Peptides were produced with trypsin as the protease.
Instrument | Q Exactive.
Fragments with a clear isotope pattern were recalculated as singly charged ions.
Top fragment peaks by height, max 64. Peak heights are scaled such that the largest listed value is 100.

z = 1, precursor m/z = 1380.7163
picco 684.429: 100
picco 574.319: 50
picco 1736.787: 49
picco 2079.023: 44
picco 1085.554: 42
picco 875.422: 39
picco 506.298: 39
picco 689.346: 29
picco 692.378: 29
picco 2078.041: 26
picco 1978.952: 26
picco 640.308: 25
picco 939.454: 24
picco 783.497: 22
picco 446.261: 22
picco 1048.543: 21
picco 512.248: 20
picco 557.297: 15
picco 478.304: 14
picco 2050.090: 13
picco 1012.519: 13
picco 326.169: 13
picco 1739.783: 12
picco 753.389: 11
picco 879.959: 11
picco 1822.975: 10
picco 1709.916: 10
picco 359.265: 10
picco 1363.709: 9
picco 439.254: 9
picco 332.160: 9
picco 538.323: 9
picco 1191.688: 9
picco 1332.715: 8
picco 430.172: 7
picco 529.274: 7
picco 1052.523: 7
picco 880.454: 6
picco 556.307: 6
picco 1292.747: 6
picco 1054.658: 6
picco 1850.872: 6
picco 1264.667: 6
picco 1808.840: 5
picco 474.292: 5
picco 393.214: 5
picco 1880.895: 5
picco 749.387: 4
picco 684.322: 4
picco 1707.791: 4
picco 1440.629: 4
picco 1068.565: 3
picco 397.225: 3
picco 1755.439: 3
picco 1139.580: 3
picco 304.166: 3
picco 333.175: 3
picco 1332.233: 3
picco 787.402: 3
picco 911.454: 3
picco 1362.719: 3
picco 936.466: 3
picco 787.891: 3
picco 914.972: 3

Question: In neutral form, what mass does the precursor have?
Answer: 1379.709 Da. Working: subtract the proton mass 1.00728 from the m/z, then multiply by 1.

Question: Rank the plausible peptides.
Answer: {"(-17.03)-QLAPIWDQLGEK": "confident, 99%"}

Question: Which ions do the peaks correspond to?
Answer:
333.18 → y(3)+
446.26 → y(4)+
574.32 → y(5)+
689.35 → y(6)+
875.42 → y(7)+
1085.55 → y(9)+
393.21 → b(4)+
506.30 → b(5)+
692.38 → b(6)+
1048.54 → b(9)+
1139.58 → y(10)-NH3+
478.30 → a(5)+
1362.72 → parent-H2O+
397.23 → int(PIW)
430.17 → int(WDQ)
512.25 → int(PIWD)
640.31 → int(PIWDQ)
753.39 → int(PIWDQL)

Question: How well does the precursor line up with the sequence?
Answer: Referenced to the computed m/z of 1380.7158, the error is +0.4 ppm.

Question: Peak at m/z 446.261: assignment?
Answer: The m/z 446.261 peak is y(4)+, meaning the last 4 residues (LGEK), charge 1+.

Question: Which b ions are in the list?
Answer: b4, b5, b6 and b9.